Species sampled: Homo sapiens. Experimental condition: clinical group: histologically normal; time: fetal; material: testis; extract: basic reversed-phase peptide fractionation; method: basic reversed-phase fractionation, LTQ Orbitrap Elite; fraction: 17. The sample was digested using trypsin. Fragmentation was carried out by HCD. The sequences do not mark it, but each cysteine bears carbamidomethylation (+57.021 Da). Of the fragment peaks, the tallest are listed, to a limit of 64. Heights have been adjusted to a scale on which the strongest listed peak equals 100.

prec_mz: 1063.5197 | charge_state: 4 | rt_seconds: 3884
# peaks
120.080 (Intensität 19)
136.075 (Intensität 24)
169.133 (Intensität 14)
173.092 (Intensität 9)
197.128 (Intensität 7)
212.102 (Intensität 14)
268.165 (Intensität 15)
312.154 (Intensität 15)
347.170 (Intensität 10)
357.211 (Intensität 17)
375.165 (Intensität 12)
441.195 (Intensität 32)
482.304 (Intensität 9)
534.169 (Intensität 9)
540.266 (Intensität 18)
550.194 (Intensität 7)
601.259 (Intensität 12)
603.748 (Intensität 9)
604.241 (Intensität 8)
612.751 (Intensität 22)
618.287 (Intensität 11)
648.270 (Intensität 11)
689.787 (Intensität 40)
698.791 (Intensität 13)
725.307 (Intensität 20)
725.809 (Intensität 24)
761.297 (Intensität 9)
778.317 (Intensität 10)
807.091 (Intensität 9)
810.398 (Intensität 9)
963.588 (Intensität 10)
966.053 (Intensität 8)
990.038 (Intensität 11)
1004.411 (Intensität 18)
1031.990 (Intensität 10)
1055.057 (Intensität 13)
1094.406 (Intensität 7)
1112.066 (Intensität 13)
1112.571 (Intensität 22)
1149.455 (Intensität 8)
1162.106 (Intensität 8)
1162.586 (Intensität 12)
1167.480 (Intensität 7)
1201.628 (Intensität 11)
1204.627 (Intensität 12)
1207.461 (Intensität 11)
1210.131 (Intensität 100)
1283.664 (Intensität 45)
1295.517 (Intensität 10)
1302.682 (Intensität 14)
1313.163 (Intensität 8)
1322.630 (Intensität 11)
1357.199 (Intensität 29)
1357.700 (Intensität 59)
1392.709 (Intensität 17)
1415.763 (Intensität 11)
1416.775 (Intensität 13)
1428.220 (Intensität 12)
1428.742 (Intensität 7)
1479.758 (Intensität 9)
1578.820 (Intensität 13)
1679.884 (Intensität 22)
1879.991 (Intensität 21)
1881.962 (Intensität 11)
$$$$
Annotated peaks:
| m/z | ion |
|---|---|
| 1210.131 | y21(2+) |
| 1357.700 | y23(2+) iso1 |
| 1283.664 | y22(2+) |
| 441.195 | int. PVDE |
| 1357.199 | y23(2+) |
| 136.075 | immonium Y |
| 1679.884 | y14 |
| 1112.571 | y19(2+) iso1 |
| 1879.991 | y16 |
| 120.080 | immonium F |
| 1004.411 | b9 |
| 540.266 | int. PVDEV |
| 1392.709 | y24(2+) |
| 357.211 | b4 |
| 312.154 | int. PVD |
| 268.165 | b3-H2O |
| 1302.682 | y11 |
| 169.133 | int. PV-CO |
| 1416.775 | y12 iso1 |
| 1578.820 | y13 |
| 1112.066 | y19(2+) |
| 1428.220 | y25(2+) |
| 601.259 | b6-NH3 |
| 1415.763 | y12 |
| 1207.461 | b11-NH3 |
| 1322.630 | y35(3+) |
| 618.287 | b6 |
| 990.038 | y17(2+) |
| 1201.628 | y21-NH3(2+) |
| 778.317 | b7 |
| 1295.517 | b12 |
| 807.091 | y21(3+) |
| 761.297 | b7-NH3 |
| 173.092 | b2 |
| 1149.455 | b10-H2O |
| 197.128 | int. PV |
| 550.194 | int. CPEY |
| 1167.480 | b10 |
Leading candidate: ATIANM[+15.9949]CPEYGATAAFFPVDEVSITYLVQTGRDEEKLK [99%]
Modifications: oxidation on M6
Molecular formula: C188H292N46O62S2
Calculated monoisotopic mass: 4250.0552 Da
Share of listed intensity explained: 69%
Species: Homo sapiens